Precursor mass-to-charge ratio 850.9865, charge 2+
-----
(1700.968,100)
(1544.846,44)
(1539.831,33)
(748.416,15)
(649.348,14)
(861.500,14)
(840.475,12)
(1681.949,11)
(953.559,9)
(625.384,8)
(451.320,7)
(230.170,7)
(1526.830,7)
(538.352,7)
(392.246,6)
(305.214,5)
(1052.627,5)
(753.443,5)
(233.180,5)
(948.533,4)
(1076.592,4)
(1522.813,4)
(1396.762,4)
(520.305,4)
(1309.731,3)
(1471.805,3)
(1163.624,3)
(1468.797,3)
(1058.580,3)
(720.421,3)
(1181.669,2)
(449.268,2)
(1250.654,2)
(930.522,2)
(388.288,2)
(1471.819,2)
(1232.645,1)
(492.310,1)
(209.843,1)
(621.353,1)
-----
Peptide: (tmtpro)-SGAEVLSQSSK(tmtpro) - 0.99
Elemental formula: C60[13C]14H127N15[15N]4O25
Theoretical neutral mass: 1699.9602 Da
Intensity explained: 66%
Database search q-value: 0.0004
Protein: B-cell receptor CD22 (LOC112542807, A0A9F5J3T1)
Protein's organism: Python bivittatus
Fragment matches:
305.214 → intact tag
392.246 → b1
449.268 → b2
451.320 → y1
492.310 → a3
520.305 → b3
538.352 → y2
621.353 → a4
625.384 → y3
649.348 → b4
720.421 → a5
748.416 → b5
753.443 → y4
840.475 → y5
861.500 → b6
930.522 → b7-H2O
948.533 → b7
953.559 → y6
1052.627 → y7
1058.580 → b8-H2O
1076.592 → b8
1163.624 → b9
1181.669 → y8
1232.645 → b10-H2O
1250.654 → b10
1309.731 → y10
1700.968 → parent

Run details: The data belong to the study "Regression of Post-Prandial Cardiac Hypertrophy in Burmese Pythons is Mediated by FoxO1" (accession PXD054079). The sample material stems from Python bivittatus. The study asks how post-prandial cardiac hypertrophy in Burmese pythons regresses during fasting after a meal. Python ventricular tissue from several feeding timepoints (2 pythons per timepoint, 2 preparations per ventricle) was profiled by TMT-based proteomics alongside transcriptomics, and FoxO1 function was tested in cultured cardiomyocytes treated with post-fed python plasma. Experimental condition: material: heart ventricle tissue; mixed: pooled feeding timepoints (TMT multiplex). For digestion, trypsin was used. The mass spectrometer was Q Exactive HF-X. These are deconvoluted peaks, so an ion of higher charge, the precursor included, can appear at its 1+ m/z.